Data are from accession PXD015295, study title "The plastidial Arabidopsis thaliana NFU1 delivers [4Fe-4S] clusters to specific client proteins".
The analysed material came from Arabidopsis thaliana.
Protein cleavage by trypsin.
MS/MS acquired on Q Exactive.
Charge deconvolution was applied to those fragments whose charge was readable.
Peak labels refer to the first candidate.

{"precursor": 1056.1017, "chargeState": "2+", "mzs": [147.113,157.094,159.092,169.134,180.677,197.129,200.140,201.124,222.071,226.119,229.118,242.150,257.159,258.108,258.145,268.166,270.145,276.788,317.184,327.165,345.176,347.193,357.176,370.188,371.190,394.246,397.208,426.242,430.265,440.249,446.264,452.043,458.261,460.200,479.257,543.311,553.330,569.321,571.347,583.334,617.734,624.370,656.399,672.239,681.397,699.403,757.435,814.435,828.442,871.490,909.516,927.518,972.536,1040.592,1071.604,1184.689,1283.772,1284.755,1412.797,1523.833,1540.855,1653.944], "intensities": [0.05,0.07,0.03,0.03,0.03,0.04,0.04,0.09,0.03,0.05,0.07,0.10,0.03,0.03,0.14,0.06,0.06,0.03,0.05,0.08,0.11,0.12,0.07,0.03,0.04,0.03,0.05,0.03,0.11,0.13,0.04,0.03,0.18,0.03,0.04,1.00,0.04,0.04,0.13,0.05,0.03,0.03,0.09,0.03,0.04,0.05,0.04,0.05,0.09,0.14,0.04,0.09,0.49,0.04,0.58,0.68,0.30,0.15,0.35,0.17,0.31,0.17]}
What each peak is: y5 (543.311), y11 (1184.689), y10 (1071.604), y9 (972.536), y13 (1412.797), y14 (1540.855), y12 (1283.772), b5 (458.261), y14-NH3 (1523.833), y15 (1653.944), y8 (871.490), y2-H2O (258.145), b5-H2O (440.249), b6 (571.347), y3 (347.193), b4 (345.176), a5 (430.265), int(LQ) (242.150), b2 (201.124), y6 (656.399), b9 (927.518), b8 (828.442), b4-H2O (327.165), int(QEV) (357.176), int(EV) (229.118), b3-H2O (270.145), int(PVA) (268.166), y1 (147.113), a4 (317.184), b7 (699.403), int(PVAE) (397.208), b7-H2O (681.397), b10 (1040.592), int(LQE) (371.190), y4 (446.264), int(PV) (197.129), b6-H2O (553.330), int(QE) (258.108), int(PV-CO) (169.134)
Leading candidate: LSSGLLQEVIVTNTLPVAEK
Posterior probability: 0.99
Alternative assignments: none found
Matched intensity: 87% | Cleavages seen: 15 of 19 | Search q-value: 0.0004